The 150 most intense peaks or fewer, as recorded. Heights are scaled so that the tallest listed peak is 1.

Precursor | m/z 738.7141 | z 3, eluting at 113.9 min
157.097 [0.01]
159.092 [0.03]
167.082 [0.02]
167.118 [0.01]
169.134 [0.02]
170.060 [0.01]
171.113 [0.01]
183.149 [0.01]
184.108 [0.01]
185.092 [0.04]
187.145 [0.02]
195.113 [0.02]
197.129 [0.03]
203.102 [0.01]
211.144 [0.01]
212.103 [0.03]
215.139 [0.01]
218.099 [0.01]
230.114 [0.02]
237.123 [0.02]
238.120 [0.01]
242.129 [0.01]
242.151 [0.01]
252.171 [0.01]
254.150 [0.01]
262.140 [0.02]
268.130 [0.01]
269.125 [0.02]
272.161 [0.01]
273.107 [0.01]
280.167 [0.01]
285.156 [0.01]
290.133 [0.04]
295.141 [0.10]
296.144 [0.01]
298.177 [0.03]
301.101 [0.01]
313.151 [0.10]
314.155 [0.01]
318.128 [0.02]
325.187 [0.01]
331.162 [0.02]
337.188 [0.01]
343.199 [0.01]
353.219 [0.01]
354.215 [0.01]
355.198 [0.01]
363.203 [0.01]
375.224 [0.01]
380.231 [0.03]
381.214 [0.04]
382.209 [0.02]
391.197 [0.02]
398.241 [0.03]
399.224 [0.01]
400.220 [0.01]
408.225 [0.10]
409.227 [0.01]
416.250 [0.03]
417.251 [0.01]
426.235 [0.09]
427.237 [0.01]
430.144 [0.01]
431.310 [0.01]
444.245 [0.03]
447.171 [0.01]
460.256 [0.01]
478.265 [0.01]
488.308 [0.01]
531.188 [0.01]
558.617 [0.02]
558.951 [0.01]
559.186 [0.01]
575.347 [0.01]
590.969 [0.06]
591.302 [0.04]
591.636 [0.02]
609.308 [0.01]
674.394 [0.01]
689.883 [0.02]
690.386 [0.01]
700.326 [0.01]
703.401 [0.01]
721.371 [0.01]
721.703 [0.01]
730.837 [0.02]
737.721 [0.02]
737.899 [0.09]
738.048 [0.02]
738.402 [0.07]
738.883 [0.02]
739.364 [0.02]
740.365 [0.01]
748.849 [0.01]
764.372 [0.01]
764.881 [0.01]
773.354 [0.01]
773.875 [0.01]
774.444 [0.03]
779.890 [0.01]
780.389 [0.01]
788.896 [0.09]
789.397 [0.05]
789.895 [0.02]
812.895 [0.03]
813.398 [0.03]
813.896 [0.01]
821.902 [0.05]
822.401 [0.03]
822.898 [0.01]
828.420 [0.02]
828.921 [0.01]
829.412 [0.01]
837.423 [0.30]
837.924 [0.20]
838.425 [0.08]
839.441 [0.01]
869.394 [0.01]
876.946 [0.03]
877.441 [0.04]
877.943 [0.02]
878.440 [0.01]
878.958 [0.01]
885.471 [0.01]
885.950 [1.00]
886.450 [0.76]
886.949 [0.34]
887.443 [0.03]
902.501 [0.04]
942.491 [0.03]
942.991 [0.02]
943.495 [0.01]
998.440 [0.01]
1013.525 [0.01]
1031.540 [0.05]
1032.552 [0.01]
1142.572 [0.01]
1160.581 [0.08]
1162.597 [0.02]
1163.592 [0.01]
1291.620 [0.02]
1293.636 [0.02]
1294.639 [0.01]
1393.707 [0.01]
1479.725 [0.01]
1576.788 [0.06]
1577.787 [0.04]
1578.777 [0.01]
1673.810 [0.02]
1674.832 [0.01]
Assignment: GATTLPPPSVMMEEVNERKK
Estimated probability: 99%
Modified residues: none | Chemical formula: C94H160N26O31S2 | Calculated monoisotopic mass: 2213.1184 Da | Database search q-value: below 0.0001 | Protein's organism: Mus musculus
Assignments:
m/z 157.10: int. PS-CO
m/z 167.08: int. PS-H2O
m/z 167.12: int. PP-CO
m/z 183.15: int. LP-CO
m/z 185.09: int. PS
m/z 187.15: int. TL-CO
m/z 195.11: int. PP
m/z 197.13: int. TL-H2O
m/z 203.10: int. TT
m/z 211.14: int. LP
m/z 212.10: b3-H2O
m/z 215.14: int. TL
m/z 230.11: b3
m/z 313.15: b4-H2O
m/z 314.16: b4-H2O isotope
m/z 331.16: b4
m/z 381.21: int. PPSV
m/z 416.25: a5
m/z 417.25: a5 isotope
m/z 426.24: b5-H2O
m/z 427.24: b5-H2O isotope
m/z 431.31: y3
m/z 444.25: b5
m/z 478.27: int. PPPSV
m/z 609.31: int. PPPSVM
m/z 674.39: y5
m/z 779.89: y13-H2O++
m/z 780.39: y13-NH3++
m/z 788.90: y13++
m/z 789.40: y13++ isotope
m/z 789.90: y13++ 2nd isotope
m/z 828.42: y14-H2O++
m/z 828.92: y14-H2O++ isotope
m/z 837.42: y14++
m/z 837.92: y14++ isotope
m/z 838.43: y14++ 2nd isotope
m/z 876.95: y15-H2O++
m/z 877.44: y15-NH3++
m/z 877.94: y15-NH3++ isotope
m/z 878.44: y15-NH3++ 2nd isotope
m/z 885.47: y7-NH3
m/z 885.95: y15++
m/z 886.45: y15++ isotope
m/z 886.95: y15++ 2nd isotope
m/z 902.50: y7
m/z 942.49: y16++
m/z 942.99: y16++ isotope
m/z 943.50: y16++ 2nd isotope
m/z 1031.54: y8
m/z 1032.55: y8 isotope
m/z 1162.60: y9
m/z 1163.59: y9 isotope
m/z 1293.64: y10
m/z 1294.64: y10 isotope
m/z 1479.73: y12
m/z 1576.79: y13
m/z 1577.79: y13 isotope
m/z 1578.78: y13 2nd isotope

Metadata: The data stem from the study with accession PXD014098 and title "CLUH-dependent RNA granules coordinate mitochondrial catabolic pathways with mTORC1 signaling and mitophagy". Derived from Mus musculus. Sample conditions: material: primary hepatocytes; genotype: liver-specific Cluh knockout. Digestion: trypsin. Data were collected with HCD fragmentation on Q Exactive.